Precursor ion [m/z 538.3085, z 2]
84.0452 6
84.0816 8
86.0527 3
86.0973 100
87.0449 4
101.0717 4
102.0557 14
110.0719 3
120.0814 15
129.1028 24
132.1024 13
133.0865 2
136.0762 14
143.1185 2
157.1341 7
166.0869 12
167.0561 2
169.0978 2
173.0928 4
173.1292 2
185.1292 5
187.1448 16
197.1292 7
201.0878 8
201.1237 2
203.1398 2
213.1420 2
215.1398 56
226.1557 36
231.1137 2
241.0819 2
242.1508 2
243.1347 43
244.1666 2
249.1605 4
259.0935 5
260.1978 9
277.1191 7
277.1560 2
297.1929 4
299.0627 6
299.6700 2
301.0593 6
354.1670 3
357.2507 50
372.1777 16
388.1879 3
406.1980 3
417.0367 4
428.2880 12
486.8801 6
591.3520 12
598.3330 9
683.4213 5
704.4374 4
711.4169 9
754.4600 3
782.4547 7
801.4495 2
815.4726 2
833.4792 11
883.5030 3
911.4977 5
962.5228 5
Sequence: LEEIYAPKL [high, 99%]
Elemental formula: C51H82N10O15
Theoretical neutral mass: 1074.5961 Da
Cleavages seen: 8 of 8
Protein: G1/S-specific cyclin-E2 (CCNE2, O96020)
Position in protein: 199-207
Organism: Homo sapiens
Observed mass: 1074.602 Da
Order not shown by the fragments: none
Peak assignments:
- imm(E-H2O), 84.05
- imm(K-NH3), 84.08
- imm(L/I), 86.10
- imm(E), 102.06
- y1, 132.10
- imm(Y), 136.08
- internal AP, 169.10
- a2, 215.14
- internal PK, 226.16
- internal EE-H2O, 241.08
- b2, 243.13
- internal IY-CO, 249.16
- internal EE, 259.09
- y2, 260.20
- internal IY, 277.16
- internal APK, 297.19
- b3-H2O, 354.17
- y3, 357.25
- b3, 372.18
- internal EIY-H2O, 388.19
- internal EIY, 406.20
- y4, 428.29
- y5, 591.35
- y6, 704.44
- y7-H2O, 815.47
- y7, 833.48
- y8, 962.52

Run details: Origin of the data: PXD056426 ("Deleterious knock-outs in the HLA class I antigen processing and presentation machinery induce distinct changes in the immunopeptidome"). Taxon: Homo sapiens. Experimental condition: strain: HAP1; material: cultured cells; extract: HLA class I immunopeptides (W6/32 immunoprecipitation). Was there a digestion step? No, the peptides were measured without protease treatment. The fragmentation method was HCD, and the measurements were made on Q Exactive HF.